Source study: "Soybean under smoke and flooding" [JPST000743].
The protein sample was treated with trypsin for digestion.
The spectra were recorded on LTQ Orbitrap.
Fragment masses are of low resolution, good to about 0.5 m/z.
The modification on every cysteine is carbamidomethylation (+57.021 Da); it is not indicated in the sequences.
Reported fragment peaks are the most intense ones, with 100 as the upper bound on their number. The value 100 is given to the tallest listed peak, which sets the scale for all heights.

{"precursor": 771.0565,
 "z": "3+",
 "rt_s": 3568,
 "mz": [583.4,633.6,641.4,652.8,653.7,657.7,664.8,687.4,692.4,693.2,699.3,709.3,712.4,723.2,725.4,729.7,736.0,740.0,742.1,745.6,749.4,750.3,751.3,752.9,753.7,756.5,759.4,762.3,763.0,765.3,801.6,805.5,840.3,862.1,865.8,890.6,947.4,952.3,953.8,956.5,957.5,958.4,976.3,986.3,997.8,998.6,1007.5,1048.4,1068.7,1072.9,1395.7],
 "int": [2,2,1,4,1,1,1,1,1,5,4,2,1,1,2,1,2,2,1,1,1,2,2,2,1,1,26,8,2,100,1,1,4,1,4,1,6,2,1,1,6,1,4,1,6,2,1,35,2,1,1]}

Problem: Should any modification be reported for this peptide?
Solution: No modification to report.

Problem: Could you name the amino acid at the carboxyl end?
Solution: K, lysine.

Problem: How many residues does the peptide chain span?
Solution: 20 amino acid residues.

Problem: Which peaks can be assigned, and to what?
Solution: [(976.3, "y8"), (652.8, "y11^2 +SIK"), (709.3, "y12^2 +L"), (865.8, "y15^2 +QIA"), (947.4, "y16^2 +Y"), (997.8, "y17^2 +T"), (1048.4, "y18^2 +T"), (699.3, "y18^3"), (840.3, "b15^2"), (765.3, "parent-H2O^3")]

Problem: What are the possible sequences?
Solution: SETTYQIALSIKDEVEDLEK
Estimated probability: 0.99

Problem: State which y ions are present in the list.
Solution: y8, y11, y12, y15, y16, y17 and y18.